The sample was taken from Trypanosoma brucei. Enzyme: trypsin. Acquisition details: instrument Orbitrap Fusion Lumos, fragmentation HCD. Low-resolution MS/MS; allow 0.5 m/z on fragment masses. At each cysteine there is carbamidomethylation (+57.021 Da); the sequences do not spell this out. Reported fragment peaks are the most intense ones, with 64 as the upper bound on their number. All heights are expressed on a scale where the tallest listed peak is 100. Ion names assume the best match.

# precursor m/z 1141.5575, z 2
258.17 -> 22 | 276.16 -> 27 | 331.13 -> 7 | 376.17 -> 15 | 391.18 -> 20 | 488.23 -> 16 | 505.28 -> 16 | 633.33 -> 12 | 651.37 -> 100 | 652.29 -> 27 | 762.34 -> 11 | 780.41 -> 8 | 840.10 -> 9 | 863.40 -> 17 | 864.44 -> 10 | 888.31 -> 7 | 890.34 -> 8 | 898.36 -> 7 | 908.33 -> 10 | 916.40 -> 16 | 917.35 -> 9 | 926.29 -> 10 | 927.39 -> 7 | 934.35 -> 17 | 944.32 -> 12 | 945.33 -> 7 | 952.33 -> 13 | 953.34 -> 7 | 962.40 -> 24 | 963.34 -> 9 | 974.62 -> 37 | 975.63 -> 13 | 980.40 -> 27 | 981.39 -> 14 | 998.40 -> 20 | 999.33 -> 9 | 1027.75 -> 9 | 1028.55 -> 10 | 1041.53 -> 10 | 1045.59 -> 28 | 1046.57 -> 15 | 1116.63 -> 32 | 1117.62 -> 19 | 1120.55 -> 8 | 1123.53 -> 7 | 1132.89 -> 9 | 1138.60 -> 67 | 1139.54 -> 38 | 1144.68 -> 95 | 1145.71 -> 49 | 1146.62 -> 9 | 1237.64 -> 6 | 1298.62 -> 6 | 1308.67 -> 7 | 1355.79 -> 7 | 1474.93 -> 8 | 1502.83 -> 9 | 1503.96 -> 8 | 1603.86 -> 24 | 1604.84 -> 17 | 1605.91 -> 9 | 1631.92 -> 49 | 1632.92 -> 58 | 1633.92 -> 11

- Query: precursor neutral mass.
  2281.100 Da. Working: subtract the proton mass 1.00728 from the m/z, then multiply by 2.

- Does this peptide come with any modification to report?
  No, there is none to report.

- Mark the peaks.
  276.16 is y2 +EK, 391.18 is y3 +D, 651.37 is y5 +PY, 780.41 is y6 +E, 1041.53 is y9 +GGF, 1138.60 is y10 +P, 1237.64 is y11 +V, 1308.67 is y12 +A, 840.10 is y15++ +RVD, 1027.75 is y18++ +LFD, 974.62 is b8, 1045.59 is b9 +A, 1144.68 is b10 +V, 1298.62 is b12 +PG, 1355.79 is b13 +G, 1502.83 is b14 +F, 1631.92 is b15 +E, 258.17 is y2-H2O, 633.33 is y5-H2O, 1120.55 is y10-H2O, 1028.55 is b9-NH3, 1116.63 is a10, 1474.93 is a14, 1603.86 is a15, 762.34 is y6-H2O or y14++, 1132.89 is p-H2O++, 652.29 is y5 13C, 975.63 is b8 13C, 1046.57 is b9 13C, 1139.54 is y10 13C, 1145.71 is b10 13C, 1503.96 is b14 13C, 1632.92 is b15 13C

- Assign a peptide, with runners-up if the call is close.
  VELFDRVDAVPGGFEPYDEK (confidence 98%)

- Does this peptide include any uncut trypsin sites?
  1, namely after R6.

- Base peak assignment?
  The identity of the m/z 651.37 peak is y5: the last 5 residues (PYDEK), charge 1+.